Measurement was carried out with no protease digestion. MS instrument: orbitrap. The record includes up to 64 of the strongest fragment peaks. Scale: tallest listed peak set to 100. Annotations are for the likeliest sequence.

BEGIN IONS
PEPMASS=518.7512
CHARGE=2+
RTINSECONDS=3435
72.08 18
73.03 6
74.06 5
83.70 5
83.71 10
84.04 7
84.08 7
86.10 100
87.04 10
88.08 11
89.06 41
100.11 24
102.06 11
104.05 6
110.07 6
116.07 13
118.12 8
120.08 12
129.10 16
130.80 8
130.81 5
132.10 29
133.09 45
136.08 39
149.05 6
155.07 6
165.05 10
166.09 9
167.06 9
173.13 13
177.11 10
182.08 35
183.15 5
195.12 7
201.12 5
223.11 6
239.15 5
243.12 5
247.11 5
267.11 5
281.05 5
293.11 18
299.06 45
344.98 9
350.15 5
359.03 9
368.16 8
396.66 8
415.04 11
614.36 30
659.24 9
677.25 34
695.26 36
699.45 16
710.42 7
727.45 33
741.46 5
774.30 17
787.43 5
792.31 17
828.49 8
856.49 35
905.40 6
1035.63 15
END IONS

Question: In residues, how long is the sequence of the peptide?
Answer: The peptide has 9 residues.

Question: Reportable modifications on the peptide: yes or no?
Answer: None to report.

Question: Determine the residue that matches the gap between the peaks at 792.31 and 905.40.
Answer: Gap of 113.09 observed, consistent with residue mass 113.08 for leucine or isoleucine (L/I).

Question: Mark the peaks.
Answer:
132.10: y1
267.11: b2
368.16: b3
695.26: b6
792.31: b7
396.66: b7(2+)
905.40: b8
350.15: b3-H2O
677.25: b6-H2O
774.30: b7-H2O
102.06: a1
74.06: T immonium
84.04: E-H2O immonium
86.10: L/I immonium
110.07: H immonium

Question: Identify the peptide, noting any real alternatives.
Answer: EHTPDDPLL, 99%

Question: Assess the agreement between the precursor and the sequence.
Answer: The mass error is +0.5 ppm, as the calculated m/z is 518.7509.

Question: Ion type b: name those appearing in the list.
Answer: b2, b3, b6, b7 and b8.

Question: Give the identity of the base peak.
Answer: The peak at m/z 86.10 is assigned to L/I immonium, which represents the immonium ion of leucine or isoleucine.

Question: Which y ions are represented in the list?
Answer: y1.